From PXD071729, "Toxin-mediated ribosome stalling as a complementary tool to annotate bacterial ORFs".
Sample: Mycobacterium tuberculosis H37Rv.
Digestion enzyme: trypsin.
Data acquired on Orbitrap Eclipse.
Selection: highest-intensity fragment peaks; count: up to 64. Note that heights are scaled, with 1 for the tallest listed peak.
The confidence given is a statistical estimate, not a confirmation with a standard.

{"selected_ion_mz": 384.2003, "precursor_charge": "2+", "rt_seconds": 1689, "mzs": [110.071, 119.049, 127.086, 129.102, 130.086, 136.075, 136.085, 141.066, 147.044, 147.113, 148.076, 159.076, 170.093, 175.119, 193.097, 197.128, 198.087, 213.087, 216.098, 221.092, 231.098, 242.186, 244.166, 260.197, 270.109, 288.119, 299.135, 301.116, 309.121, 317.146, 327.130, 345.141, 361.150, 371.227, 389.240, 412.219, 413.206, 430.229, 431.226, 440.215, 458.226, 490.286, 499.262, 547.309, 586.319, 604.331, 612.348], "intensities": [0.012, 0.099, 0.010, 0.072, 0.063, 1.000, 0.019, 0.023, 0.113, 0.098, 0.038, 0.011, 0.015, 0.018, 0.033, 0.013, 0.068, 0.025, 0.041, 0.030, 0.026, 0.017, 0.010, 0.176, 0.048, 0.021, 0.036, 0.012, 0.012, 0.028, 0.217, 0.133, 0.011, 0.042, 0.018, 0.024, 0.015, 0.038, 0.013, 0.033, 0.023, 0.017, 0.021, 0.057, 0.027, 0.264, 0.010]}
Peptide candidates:
1. YGGTEIK | 99%
PTMs: none; Monoisotopic mass: 766.3861 Da; Intensity explained: 74%; Precursor neutral mass: 766.386 Da
Assignments: 129.102: y1-H2O; 130.086: y1-NH3; 136.075: Imm-Y; 141.066: int. GT-H2O; 147.113: y1; 159.076: int. GT; 193.097: a2; 198.087: int. GGT-H2O; 213.087: int. TE-H2O; 216.098: int. GGT; 221.092: b2; 231.098: int. TE; 242.186: y2-H2O; 260.197: y2; 270.109: int. GTE-H2O; 288.119: int. GTE; 345.141: int. GGTE; 361.150: b4-H2O; 371.227: y3-H2O; 389.240: y3; 490.286: y4; 547.309: y5; 586.319: y6-H2O; 604.331: y6